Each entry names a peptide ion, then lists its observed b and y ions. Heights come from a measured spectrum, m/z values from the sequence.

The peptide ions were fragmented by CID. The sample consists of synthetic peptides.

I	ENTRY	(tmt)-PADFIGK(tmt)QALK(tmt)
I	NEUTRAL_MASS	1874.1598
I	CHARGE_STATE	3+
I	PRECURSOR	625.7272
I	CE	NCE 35
#1 376.276 12 y1
#2 398.260 4 b2
#3 489.360 9 y2
#4 513.287 51 b3
#5 523.360 4 y5++
#6 551.871 19 y6++
#7 560.397 9 y3
#8 594.363 9 b7++
#9 608.413 6 y7++
#10 658.392 9 b8++
#11 660.355 6 b4
#12 681.947 100 y8++
#13 688.456 8 y4
#14 693.911 14 b9++
#15 739.461 12 y9++
#16 750.453 7 b10++
#17 773.440 6 b5
#18 774.979 7 y10++
#19 830.461 2 b6
#20 1102.735 3 y6
$$$$

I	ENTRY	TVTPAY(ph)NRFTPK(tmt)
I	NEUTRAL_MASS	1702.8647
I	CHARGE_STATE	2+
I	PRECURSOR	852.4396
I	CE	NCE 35
#1 302.171 1 b3
#2 376.276 9 y1
#3 470.261 1 b5
#4 473.328 29 y2
#5 496.298 2 y6++
#6 574.376 5 y3
#7 617.813 2 y7++
#8 653.331 12 y8++
#9 701.858 100 y9++
#10 713.291 2 b6
#11 721.445 10 y4
#12 752.382 46 y10++
#13 801.916 3 y11++
#14 827.333 2 b7
#15 877.546 2 y5
#16 983.435 3 b8
#17 991.589 4 y6
#18 1130.503 4 b9
#19 1231.551 6 b10
#20 1234.618 2 y7
#21 1305.655 3 y8
#22 1328.604 2 b11
#23 1402.708 8 y9
#24 1503.756 2 y10
$$$$

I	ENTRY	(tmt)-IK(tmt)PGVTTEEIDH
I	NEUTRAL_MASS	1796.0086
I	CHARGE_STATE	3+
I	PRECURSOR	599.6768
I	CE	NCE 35
#1 271.104 4 y2
#2 343.254 1 b1
#3 350.760 5 b2++
#4 384.188 2 y3
#5 477.331 5 b5++
#6 513.230 2 y4
#7 527.855 3 b6++
#8 578.379 5 b7++
#9 642.273 1 y5
#10 642.900 14 b8++
#11 700.512 3 b2
#12 707.421 51 b9++
#13 727.888 3 y11++
#14 743.321 1 y6
#15 763.963 18 b10++
#16 821.477 100 b11++
#17 844.368 1 y7
$$$$

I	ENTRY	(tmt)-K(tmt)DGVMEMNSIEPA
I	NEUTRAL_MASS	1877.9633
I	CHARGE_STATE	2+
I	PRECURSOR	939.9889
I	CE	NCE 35
#1 559.818 1 b6++
#2 625.338 2 b7++
#3 682.359 5 b8++
#4 702.455 6 b2
#5 725.875 12 b9++
#6 759.477 1 b3
#7 782.417 12 b10++
#8 846.939 100 b11++
#9 858.545 1 b4
#10 895.465 5 b12++
#11 1118.628 1 b6
#12 1249.668 1 b7
#13 1563.828 2 b10
#14 1692.870 2 b11
$$$$